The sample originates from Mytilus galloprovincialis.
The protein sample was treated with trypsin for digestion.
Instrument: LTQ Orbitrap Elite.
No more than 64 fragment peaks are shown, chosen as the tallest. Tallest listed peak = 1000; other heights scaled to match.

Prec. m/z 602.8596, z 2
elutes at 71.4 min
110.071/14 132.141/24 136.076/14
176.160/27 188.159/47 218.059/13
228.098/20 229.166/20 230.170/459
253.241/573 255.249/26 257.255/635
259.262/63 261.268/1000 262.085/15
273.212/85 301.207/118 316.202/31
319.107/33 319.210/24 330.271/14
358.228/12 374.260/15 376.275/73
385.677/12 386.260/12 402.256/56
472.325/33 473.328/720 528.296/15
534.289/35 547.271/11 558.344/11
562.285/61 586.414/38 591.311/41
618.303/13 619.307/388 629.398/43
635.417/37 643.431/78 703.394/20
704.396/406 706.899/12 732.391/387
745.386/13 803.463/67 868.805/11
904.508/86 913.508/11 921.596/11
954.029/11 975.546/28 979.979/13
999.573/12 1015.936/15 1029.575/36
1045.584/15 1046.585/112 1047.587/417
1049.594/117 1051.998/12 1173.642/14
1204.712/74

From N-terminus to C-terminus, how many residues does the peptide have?
7 amino acid residues.

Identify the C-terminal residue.
Lysine, written K.

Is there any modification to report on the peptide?
Yes, the following: a TMT 6/10/11-plex tag on the N-terminus, carbamidomethylation on C3 and a TMT 6/10/11-plex tag on K7.

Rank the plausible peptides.
* (tmt)-ATC(cam)GIPK(tmt) [confident, 99%]

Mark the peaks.
y2	473.328
cleaved tag	230.170
a5	704.396
b4	619.307
b5	732.391
b1	301.207
y6	904.508
a1	273.212
y4	643.431
p	1204.712
y1	376.275
y5	803.463
b3	562.285
b2	402.256
a4	591.311
y3	586.414
a3	534.289
internal TC(cam)G	319.107
a2	374.260